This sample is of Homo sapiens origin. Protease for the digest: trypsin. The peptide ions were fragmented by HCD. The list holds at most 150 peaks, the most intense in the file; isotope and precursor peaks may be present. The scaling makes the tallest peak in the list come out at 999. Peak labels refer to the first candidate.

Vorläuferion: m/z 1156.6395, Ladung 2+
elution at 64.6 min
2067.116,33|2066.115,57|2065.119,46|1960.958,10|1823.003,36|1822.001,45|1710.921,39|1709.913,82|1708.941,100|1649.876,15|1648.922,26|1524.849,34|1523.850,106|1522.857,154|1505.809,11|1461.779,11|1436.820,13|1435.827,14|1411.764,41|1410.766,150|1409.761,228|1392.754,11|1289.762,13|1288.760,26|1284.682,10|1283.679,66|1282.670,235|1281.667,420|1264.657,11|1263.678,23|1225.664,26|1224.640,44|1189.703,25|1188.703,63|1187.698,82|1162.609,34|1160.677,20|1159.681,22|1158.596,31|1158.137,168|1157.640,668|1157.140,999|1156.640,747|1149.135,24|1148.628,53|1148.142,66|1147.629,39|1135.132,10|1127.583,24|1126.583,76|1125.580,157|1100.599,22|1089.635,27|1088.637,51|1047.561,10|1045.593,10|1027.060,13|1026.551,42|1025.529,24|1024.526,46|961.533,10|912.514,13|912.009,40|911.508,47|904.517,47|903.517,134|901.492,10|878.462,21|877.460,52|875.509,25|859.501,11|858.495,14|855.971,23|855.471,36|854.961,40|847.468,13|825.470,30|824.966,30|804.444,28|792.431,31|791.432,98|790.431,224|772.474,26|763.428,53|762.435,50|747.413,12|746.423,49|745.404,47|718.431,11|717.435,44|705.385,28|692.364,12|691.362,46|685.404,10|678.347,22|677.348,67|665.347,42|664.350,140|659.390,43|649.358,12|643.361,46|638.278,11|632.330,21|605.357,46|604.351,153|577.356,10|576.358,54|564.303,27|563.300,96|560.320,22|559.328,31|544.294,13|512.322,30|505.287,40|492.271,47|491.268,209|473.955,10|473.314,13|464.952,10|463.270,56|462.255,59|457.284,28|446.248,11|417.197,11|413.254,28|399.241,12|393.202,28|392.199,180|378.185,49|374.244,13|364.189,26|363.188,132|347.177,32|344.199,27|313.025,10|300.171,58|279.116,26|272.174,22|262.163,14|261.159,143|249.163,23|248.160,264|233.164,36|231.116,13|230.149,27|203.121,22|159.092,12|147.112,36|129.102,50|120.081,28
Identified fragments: y1 = 147.112 | y2 = 248.160 | y3 = 363.188 | y4 = 462.255 | y5 = 563.300 | y6 = 664.350 | y8 = 877.460 | y9 = 1024.526 | y10 = 1125.580 | y11 = 1224.640 | y12 = 1281.667 | y13 = 1409.761 | y13^2+ = 705.385 | y14 = 1522.857 | y15 = 1708.941 | y15^2+ = 854.961 | y16 = 1822.001 | y16^2+ = 911.508 | y18^2+ = 1026.551 | b2 = 261.159 | b3 = 392.199 | b4 = 491.268 | b5 = 604.351 | b6 = 790.431 | b7 = 903.517 | b9 = 1088.637 | b10 = 1187.698 | b11 = 1288.760 | b12 = 1435.827 | b14 = 1648.922 | b14^2+ = 824.966 | b18 = 2065.119 | y1-H2O = 129.102 | y2-H2O = 230.149 | y7-H2O = 745.404 | y12-H2O^2+ = 632.330 | y14-NH3 = 1505.809 | a2 = 233.164 | a4 = 463.270 | a5 = 576.358 | a6 = 762.435 | precursor-H2O^2+ = 1147.629 | precursor^2+ = 1156.640 | internal MV-CO = 203.121 | internal MV = 231.116 | internal LW-CO = 272.174 | internal FM = 279.116 | internal LW = 300.171 | internal MVL = 344.199 | internal FMV = 378.185 | internal VLW = 399.241 | internal LWL = 413.254 | internal TTVD = 417.197 | internal VLWL = 512.322 | imm(F) = 120.081 | imm(W) = 159.092 | y2 isotope = 249.163 | b2 isotope = 262.163 | y3 isotope = 364.189 | b3 isotope = 393.202 | b4 isotope = 492.271 | y5 isotope = 564.303 | a5 isotope = 577.356 | b5 isotope = 605.357 | y6 isotope = 665.347 | b6 isotope = 791.432 | b6 2nd isotope = 792.431 | b14^2+ isotope = 825.470 | y8 isotope = 878.462 | b7 isotope = 904.517 | y16^2+ isotope = 912.009 | y16^2+ 2nd isotope = 912.514 | y9 isotope = 1025.529 | y18^2+ isotope = 1027.060 | b9 isotope = 1089.635 | y10 isotope = 1126.583 | y10 2nd isotope = 1127.583 | precursor^2+ isotope = 1157.140 | precursor^2+ 2nd isotope = 1157.640 | precursor^2+ 3rd isotope = 1158.137 | b10 isotope = 1188.703 | b10 2nd isotope = 1189.703 | y12 isotope = 1282.670 | y12 2nd isotope = 1283.679 | y12 3rd isotope = 1284.682 | b11 isotope = 1289.762 | y13 isotope = 1410.766 | y13 2nd isotope = 1411.764 | b12 isotope = 1436.820 | y14 isotope = 1523.850 | y14 2nd isotope = 1524.849 | y16 isotope = 1823.003 | b18 isotope = 2066.115 | b18 2nd isotope = 2067.116
Candidate: LFMVLWLKGVTFNVTTVDTK [very high, 99%]
Error: -0.2 ppm
Backbone bonds with an ion: 17 of 19
From protein: Chloride intracellular channel protein 1 (CLIC1, O00299)
Position in protein: 30-49
Taxon: Homo sapiens
Observed mass: 2311.264 Da